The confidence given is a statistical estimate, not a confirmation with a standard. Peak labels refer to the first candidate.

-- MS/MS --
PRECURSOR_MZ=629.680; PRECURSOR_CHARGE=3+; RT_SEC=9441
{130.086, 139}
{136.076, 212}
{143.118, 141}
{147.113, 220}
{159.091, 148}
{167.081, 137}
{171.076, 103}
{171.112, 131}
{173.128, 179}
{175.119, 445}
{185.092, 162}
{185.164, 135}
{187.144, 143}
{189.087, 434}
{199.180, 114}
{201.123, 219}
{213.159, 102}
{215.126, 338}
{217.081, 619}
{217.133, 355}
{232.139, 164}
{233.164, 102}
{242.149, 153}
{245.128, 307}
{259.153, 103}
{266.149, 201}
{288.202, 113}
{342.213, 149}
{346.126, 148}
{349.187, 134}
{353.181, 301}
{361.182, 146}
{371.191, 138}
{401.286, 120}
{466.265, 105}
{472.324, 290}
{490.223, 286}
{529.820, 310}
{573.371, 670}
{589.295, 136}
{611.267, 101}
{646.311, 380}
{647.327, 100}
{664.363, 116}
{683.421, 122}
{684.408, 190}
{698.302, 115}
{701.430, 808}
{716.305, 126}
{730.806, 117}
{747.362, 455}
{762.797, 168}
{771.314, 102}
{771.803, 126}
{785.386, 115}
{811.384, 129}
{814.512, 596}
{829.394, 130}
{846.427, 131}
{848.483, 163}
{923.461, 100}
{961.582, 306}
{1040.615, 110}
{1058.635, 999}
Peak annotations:
  175.119 y1
  288.202 y2
  401.286 y3
  472.324 y4
  573.371 y5
  701.430 y6
  814.512 y7
  961.582 y8
  1058.635 y9
  529.820 y9^2
  217.081 b2
  346.126 b3
  716.305 b7
  829.394 b8
  683.421 y6-H2O
  684.408 y6-NH3
  342.213 y6-H2O^2
  1040.615 y9-H2O
  611.267 b6-H2O
  698.302 b7-H2O
  811.384 b8-H2O
  189.087 a2
  167.081 int(PS-H2O)
  173.128 int(SL-CO)
  185.092 int(PS)
  201.123 int(SL)
  217.133 int(PF-CO)
  242.149 int(LQ)
  245.128 int(PF)
  371.191 int(PSVS)
Plausible peptides: {"SEEPSVSLPFLQTALLR": "very strong"}
Molecular formula: C85H139N21O27; Calculated monoisotopic mass: 1886.0149 Da; Share of listed intensity explained: 60%; Bonds covered: 12 of 16; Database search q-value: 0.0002; Protein: Centrosomal protein of 170 kDa (Cep170, Q6A065); Neutral mass: 1886.018 Da; Residues whose order the peaks leave open: S1-E2, P4-S7

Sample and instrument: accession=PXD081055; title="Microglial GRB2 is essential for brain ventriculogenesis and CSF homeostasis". Sample from Mus musculus. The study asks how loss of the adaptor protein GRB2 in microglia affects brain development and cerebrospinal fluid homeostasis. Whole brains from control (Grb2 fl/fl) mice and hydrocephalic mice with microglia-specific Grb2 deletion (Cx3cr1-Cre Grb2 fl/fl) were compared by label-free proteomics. The digest was prepared with trypsin. Acquisition details: instrument Q Exactive Plus, fragmentation HCD.